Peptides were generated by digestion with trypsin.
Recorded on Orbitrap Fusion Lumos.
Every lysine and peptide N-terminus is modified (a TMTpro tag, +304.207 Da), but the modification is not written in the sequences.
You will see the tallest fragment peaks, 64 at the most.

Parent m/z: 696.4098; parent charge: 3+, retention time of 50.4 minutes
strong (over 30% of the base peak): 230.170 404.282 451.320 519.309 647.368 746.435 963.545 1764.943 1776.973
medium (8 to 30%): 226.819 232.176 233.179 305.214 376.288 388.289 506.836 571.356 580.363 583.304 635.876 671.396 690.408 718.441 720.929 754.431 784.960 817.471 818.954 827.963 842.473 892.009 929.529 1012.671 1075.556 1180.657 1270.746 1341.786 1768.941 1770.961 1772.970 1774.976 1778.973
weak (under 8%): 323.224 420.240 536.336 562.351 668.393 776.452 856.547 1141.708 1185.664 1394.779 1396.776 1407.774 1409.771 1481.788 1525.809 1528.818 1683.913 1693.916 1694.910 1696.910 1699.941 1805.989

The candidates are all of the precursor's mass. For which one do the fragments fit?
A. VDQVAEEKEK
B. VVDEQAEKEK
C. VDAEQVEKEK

VDQVAEEKEK, candidate A.

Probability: 0.99
Interpreted peaks:
  519.309 b2
  647.368 b3
  746.435 b4
  404.282 b1
  451.320 y1
  842.473 y9^2+
  305.214 tag ion
  1341.786 y6
  580.363 y2
  784.960 y8^2+
  818.954 b9^2+
  1075.556 b7
  671.396 y6^2+
  817.471 b5
  571.356 y4^2+
  754.431 b8^2+
  635.876 y5^2+
  376.288 a1
  690.408 precursor-H2O^3+
  1270.746 y5
  506.836 y3^2+
  1012.671 y3
  718.441 a4
  720.929 y7^2+
  562.351 y2-H2O
  776.452 y8-NH3^2+
  1141.708 y4